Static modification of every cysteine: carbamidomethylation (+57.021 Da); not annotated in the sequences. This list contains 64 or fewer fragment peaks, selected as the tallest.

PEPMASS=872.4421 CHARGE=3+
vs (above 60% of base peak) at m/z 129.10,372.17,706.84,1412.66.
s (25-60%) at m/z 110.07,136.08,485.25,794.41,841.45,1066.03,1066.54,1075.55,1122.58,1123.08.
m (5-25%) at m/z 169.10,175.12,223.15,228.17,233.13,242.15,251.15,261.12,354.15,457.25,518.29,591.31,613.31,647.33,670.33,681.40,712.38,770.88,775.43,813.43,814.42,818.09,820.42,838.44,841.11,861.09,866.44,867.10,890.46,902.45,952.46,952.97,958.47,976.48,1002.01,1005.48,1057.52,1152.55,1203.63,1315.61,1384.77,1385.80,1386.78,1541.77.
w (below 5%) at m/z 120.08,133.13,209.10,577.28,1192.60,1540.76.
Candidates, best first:
* YAHIQVTYVKPYFDDKELTER - near certain, 99%
Precursor error: -0.9 ppm
Bond coverage: 18 of 20
Protein match: Dedicator of cytokinesis protein 11 (DOCK11, Q5JSL3)
Taxon: Homo sapiens
Observed mass: 2614.304 Da
Residues whose order the peaks leave open: L18-E20
Identified fragments: y1 175.12, y4 518.29, y5 647.33, y6 775.43, y7 890.46, y8 1005.48, y9 1152.55, y10 1315.61, y11 1412.66, y11^2+ 706.84, y12 1540.76, y12^2+ 770.88, y13^2+ 820.42, y15^2+ 952.46, y16^2+ 1002.01, y17^2+ 1066.03, y18^2+ 1122.58, y19^3+ 794.41, y20^3+ 818.09, b3 372.17, b4 485.25, b5 613.31, b6 712.38, b7 813.43, b8 976.48, b9 1075.55, b10 1203.63, y17-NH3^2+ 1057.52, b3-H2O 354.15, b8-H2O 958.47, a4 457.25, prec-H2O^3+ 866.44, internal-AH 209.10, internal-HI-CO 223.15, internal-VK 228.17, internal-PY-CO 233.13, internal-IQ 242.15, internal-HI 251.15, internal-PY 261.12, imm. H 110.07, imm. F 120.08, imm. Y 136.08, y15^2+ isotope 952.97, y17^2+ isotope 1066.54, y18^2+ isotope 1123.08

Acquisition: This sample is of Homo sapiens origin. Recorded for this sample: extract: whole proteome; method: triplex SILAC (light/medium/heavy), basic reversed-phase fractionation, Q Exactive; silac mix: light lenalidomide 1 uM, medium lenalidomide 10 uM, heavy DMSO; fraction: 12. The digesting enzyme was trypsin. The experiment used HCD for fragmentation.